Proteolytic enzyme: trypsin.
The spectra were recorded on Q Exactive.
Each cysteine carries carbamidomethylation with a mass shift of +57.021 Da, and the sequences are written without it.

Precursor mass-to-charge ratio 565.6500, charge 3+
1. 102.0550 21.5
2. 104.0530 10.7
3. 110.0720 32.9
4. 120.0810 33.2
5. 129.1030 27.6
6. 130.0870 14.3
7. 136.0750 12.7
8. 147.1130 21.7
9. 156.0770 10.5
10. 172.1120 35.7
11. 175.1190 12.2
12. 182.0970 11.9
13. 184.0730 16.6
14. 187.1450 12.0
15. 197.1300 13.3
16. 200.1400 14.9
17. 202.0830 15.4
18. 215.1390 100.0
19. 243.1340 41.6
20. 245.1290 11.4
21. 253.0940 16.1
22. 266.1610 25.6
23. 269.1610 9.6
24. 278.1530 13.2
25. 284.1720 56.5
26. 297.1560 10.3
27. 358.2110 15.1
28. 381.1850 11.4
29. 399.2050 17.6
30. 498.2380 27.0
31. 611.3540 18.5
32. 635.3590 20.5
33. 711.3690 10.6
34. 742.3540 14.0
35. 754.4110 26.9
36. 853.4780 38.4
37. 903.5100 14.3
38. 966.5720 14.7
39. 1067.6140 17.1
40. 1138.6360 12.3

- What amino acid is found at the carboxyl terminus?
  K (lysine).

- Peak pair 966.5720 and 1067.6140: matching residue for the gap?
  The distance between the peaks is 101.0420, which fits the residue mass of threonine (T), 101.0477.

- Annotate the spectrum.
  147.1130 y1 +K
284.1720 y2 +H
399.2050 y3 +D
611.3540 y5 +IV
754.4110 y6 +E(+14.02)
853.4780 y7 +V
966.5720 y8 +I
1067.6140 y9 +T
1138.6360 y10 +A
243.1340 b2 +LE
129.1030 y1-H2O
130.0870 y1-NH3
266.1610 y2-H2O
381.1850 y3-H2O
711.3690 b8-H2O
215.1390 a2
184.0730 GGS-H2O internal
202.0830 GGS internal
253.0940 DH internal
102.0550 immonium E
110.0720 immonium H

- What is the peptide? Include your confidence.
  LEGGSLATIVE(+14.02)IVDHK [90%]

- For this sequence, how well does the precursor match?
  Against the calculated m/z of 565.6490, the error is +1.8 ppm.

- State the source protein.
  Ribosomal protein L14 (NCU00634, Q7SI18), residues 22 to 37.

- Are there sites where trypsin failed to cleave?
  None.

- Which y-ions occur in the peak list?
  y1, y2, y3, y5, y6, y7, y8, y9 and y10.